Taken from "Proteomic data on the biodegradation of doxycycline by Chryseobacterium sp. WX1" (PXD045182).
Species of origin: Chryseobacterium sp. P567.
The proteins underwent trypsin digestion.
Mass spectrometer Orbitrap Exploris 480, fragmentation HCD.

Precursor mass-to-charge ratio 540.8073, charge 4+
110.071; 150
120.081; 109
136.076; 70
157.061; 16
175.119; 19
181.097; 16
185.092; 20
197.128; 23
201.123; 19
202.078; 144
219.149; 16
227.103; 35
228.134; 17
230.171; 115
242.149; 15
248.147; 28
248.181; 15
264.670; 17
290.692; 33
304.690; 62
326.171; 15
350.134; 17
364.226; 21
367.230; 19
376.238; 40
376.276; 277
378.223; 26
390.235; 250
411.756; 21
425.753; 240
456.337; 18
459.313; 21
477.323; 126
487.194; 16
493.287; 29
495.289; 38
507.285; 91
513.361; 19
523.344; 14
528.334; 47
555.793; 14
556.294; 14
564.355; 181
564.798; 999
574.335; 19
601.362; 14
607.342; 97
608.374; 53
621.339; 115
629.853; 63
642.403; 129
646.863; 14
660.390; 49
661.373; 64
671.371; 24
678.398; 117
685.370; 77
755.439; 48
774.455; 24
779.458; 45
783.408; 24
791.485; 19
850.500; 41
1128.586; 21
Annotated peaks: 376.276 [y1 +K(tmt)], 477.323 [y2 +T], 564.355 [y3 +S], 678.398 [y4 +N], 791.485 [y5 +I], 574.335 [y8^2+ +DIQ], 456.337 [b2 +(tmt)-LL], 513.361 [b3 +G], 642.403 [b4 +E], 779.458 [b5 +H], 390.235 [b5^2+], 850.500 [b6 +A], 425.753 [b6^2+], 507.285 [b7^2+ +Y], 1128.586 [b8 +D], 564.798 [b8^2+], 621.339 [b9^2+ +I], 685.370 [b10^2+ +Q], 459.313 [y2-18], 660.390 [y4-18], 661.373 [y4-17], 774.455 [y5-17], 555.793 [b8-18^2+], 228.134 [internal IN], 242.149 [internal IQ], 350.134 [internal AYD], 487.194 [internal HAYD], 110.071 [immonium H], 136.076 [immonium Y], 230.171 [cleaved tag], 556.294 [b8-18^2+ M+1]
Best candidate: (tmt)-LLGEHAYDIQINSTK(tmt) (99%)
PTMs: a TMT 6/10/11-plex tag on the N-terminus and a TMT 6/10/11-plex tag on K15
Elemental formula: C91[13C]8H160N22[15N]2O29
Theoretical neutral mass: 2159.1992 Da
Cleavages seen: 13 of 14
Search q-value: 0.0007
Precursor neutral mass: 2159.200 Da
Order not shown by the fragments: L1-L2